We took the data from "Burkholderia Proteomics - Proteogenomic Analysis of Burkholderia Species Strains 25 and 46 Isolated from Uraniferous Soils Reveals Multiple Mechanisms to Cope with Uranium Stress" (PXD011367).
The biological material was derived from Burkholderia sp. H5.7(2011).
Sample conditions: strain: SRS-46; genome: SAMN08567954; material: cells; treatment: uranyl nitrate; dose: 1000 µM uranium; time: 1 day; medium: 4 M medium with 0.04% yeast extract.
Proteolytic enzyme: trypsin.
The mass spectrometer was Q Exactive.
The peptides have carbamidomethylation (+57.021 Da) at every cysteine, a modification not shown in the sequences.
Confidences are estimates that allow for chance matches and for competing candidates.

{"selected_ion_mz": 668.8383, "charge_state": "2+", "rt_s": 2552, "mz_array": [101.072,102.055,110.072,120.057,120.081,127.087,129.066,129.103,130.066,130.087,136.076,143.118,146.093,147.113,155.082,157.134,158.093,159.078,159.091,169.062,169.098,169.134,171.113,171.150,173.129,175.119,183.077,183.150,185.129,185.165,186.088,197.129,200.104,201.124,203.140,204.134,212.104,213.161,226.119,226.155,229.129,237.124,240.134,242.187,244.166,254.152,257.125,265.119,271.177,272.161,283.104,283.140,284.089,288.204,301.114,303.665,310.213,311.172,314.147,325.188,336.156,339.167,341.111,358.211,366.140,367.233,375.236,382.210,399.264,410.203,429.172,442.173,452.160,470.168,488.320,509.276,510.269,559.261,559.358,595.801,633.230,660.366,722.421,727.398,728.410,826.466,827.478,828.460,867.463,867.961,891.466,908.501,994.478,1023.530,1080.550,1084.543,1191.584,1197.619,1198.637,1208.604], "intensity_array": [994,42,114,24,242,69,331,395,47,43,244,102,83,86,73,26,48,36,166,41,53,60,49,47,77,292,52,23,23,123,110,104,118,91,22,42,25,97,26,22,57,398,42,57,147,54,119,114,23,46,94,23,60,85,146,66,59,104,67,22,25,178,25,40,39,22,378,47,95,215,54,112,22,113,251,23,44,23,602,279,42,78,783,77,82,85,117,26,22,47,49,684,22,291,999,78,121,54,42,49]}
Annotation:
y_1 175.12
y_2 288.20
y_3 375.24
y_4 488.32
y_5 559.36
y_6 722.42
y_7 908.50
y_8 1023.53
y_9 1080.55
y_10 1208.60
b_2 129.07
b_3 257.13
b_4 314.15
b_5 429.17
y_1-NH3 158.09
y_2-NH3 271.18
y_3-NH3 358.21
y_7-NH3 891.47
y_10-NH3 1191.58
y_10-H2O^2+ 595.80
a_2 101.07
a_3 229.13
AL-CO internal 157.13
LS-CO internal 173.13
AL internal 185.13
QG internal 186.09
AQ internal 200.10
LS internal 201.12
ALS-H2O internal 254.15
ALS internal 272.16
QGD internal 301.11
imm(Y) 136.08
imm(W) 159.09
Best match: GAQGDWYALSLR
Certainty: near certain, 99%
PTMs: none; Elemental formula: C60H89N17O18; Monoisotopic mass: 1335.6571 Da; Precursor error: +3.7 ppm; Intensity explained: 60%; Bonds covered: 10 of 11; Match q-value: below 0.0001; Measured neutral mass: 1335.662 Da